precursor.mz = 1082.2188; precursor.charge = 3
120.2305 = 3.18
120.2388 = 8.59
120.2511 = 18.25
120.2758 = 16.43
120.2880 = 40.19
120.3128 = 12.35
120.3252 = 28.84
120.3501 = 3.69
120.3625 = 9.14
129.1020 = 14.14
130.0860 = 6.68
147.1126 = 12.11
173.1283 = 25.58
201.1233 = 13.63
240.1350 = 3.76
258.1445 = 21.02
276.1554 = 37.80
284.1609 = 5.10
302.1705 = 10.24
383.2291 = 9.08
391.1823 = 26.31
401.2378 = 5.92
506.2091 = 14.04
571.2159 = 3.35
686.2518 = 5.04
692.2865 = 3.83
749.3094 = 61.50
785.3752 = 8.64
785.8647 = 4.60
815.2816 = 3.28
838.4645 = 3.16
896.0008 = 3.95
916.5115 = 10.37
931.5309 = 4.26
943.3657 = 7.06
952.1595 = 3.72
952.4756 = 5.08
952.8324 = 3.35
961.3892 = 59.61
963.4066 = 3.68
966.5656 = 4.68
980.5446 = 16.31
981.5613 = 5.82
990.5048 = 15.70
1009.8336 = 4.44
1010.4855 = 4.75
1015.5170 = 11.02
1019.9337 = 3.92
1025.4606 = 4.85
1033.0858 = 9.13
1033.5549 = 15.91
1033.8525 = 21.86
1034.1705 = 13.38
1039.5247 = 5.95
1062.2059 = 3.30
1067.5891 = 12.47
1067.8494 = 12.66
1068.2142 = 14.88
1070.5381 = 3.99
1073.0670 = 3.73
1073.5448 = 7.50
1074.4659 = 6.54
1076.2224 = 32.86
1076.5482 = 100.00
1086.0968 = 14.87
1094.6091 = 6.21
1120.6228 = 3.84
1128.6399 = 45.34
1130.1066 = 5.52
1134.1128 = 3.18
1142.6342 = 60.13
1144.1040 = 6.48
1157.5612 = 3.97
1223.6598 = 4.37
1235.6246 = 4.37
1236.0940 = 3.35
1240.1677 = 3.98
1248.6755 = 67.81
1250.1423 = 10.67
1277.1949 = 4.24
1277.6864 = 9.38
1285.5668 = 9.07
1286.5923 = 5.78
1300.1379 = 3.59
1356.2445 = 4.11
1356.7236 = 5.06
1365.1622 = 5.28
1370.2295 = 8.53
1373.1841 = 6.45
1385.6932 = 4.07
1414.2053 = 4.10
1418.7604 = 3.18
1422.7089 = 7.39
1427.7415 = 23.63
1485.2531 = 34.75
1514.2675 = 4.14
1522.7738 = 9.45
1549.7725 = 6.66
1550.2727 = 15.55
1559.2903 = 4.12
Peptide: TVTVVFQRYPAGVKERQPNIPDGWDDEK, confident
Calculated mass: 3243.6313 Da
Precursor error: +1.0 ppm
Intensity explained: 65%
Backbone bonds with an ion: 19 of 27
From protein: exo-alpha-sialidase (Amuc_0625, B2UPI5)
Position in protein: 135-162
Organism: Akkermansia muciniphila
Observed mass: 3243.635 Da
Residues the ladder does not order: T1-V2, F6-Q7, P10-V13, K14-E15, P18-N19, P21-D22
Fragment assignments: {"y1-H2O": 129.1020, "y1-NH3": 130.0860, "y1": 147.1126, "a2": 173.1283, "b2": 201.1233, "y2-H2O": 258.1445, "y2": 276.1554, "b3-H2O": 284.1609, "b3": 302.1705, "b4-H2O": 383.2291, "y3": 391.1823, "b4": 401.2378, "y4": 506.2091, "internal PDGWD": 571.2159, "y5": 692.2865, "y6": 749.3094, "y13(2+)": 785.3752, "b15(2+)": 838.4645, "b16(2+)": 916.5115, "b8": 931.5309, "y8-H2O": 943.3657, "y8": 961.3892, "b17(2+)": 980.5446, "y26(3+)": 1015.5170, "y9": 1074.4659, "parent-H2O(3+)": 1076.2224, "parent-NH3(3+)": 1076.5482, "b19(2+)": 1086.0968, "b9": 1094.6091, "b20-NH3(2+)": 1134.1128, "b20(2+)": 1142.6342, "y20(2+)": 1157.5612, "y21(2+)": 1235.6246, "b22-NH3(2+)": 1240.1677, "b22(2+)": 1248.6755, "b23(2+)": 1277.1949, "b23(2+) 13C": 1277.6864, "y11": 1285.5668, "b24(2+)": 1370.2295, "y23(2+)": 1373.1841, "y24-NH3(2+)": 1414.2053, "b13": 1418.7604, "y24(2+)": 1422.7089, "b25(2+)": 1427.7415, "b26(2+)": 1485.2531, "y26-NH3(2+)": 1514.2675, "y26(2+)": 1522.7738, "b27(2+)": 1549.7725, "b27(2+) 13C": 1550.2727}

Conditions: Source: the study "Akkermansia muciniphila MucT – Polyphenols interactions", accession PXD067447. The sample was sourced from Akkermansia muciniphila ATCC BAA-835. Enzyme: trypsin. Recorded with HCD fragmentation (instrument: Orbitrap Exploris 480).